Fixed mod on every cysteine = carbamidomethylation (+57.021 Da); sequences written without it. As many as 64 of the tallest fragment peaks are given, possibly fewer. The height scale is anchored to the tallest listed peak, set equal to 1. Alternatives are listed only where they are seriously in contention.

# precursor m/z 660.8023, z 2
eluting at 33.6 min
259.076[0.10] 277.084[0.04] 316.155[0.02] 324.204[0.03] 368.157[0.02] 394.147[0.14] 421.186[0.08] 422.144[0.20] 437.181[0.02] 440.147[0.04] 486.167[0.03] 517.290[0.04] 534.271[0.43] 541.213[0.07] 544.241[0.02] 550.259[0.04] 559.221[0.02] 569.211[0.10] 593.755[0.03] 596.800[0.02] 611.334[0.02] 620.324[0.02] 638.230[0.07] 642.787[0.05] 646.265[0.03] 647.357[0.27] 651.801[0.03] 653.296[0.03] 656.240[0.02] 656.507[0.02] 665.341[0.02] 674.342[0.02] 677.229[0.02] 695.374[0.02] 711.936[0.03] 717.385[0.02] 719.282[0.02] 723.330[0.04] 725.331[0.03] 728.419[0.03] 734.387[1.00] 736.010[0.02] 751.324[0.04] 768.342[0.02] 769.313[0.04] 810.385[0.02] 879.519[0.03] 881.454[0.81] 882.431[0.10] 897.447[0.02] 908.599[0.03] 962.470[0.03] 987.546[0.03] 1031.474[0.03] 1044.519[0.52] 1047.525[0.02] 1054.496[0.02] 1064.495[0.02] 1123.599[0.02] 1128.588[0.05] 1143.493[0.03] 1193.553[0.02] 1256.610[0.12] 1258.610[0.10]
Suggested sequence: EM[+15.9949]YFSILMDR
Reliability: 0.99
Formula: C58H89N13O18S2
Calculated monoisotopic mass: 1319.5890 Da
Mass error: +0.8 ppm
Bond coverage: 6 of 9
Order not fixed by the main ion series: E1-M2, M8-R10
Fragment assignments: {"b2-H2O": 259.076, "b2": 277.084, "y3": 421.186, "b3-H2O": 422.144, "b3": 440.147, "y4": 534.271, "b4-H2O": 569.211, "y5": 647.357, "prec-H2O++": 651.801, "b5-H2O": 656.240, "b6-CH4SO": 723.330, "y6": 734.387, "y7": 881.454, "y8": 1044.519}

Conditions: In terms of species, the sample is from Phytophthora nicotianae. Protease: trypsin. Instrument = timsTOF Pro.